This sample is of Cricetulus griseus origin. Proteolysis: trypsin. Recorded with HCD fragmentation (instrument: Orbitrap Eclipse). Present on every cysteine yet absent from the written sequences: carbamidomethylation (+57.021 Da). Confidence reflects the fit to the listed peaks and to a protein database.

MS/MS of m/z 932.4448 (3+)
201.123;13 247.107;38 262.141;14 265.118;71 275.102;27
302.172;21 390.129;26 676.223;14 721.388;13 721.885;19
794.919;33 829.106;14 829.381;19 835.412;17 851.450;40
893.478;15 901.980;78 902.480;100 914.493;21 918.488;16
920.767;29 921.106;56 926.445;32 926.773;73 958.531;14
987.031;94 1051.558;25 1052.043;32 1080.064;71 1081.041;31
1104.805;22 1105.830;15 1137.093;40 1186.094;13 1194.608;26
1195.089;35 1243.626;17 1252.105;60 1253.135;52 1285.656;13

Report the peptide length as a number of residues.
24 residues long.

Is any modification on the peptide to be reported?
None to report.

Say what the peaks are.
* 262.141 = y2
* 1285.656 = y11
* 721.388 = y12^2
* 794.919 = y13^2
* 851.450 = y14^2
* 901.980 = y15^2
* 958.531 = y16^2
* 987.031 = y17^2
* 1051.558 = y18^2
* 1080.064 = y19^2
* 1137.093 = y20^2
* 1194.608 = y21^2
* 1252.105 = y22^2
* 893.478 = y15-NH3^2
* 1186.094 = y21-NH3^2
* 275.102 = b2-H2O
* 390.129 = b3-H2O
* 676.223 = b6-H2O
* 265.118 = a2
* 926.445 = parent-H2O^3
* 926.773 = parent-NH3^3
* 721.885 = y12^2 isotope
* 902.480 = y15^2 isotope

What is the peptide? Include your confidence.
EYDDNGEGITLFRPSHLANKFEDK (99%)

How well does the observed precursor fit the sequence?
Taking 932.4472 as the calculated m/z, the error equals -2.6 ppm.

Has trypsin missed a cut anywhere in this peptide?
The count is 1, after K20.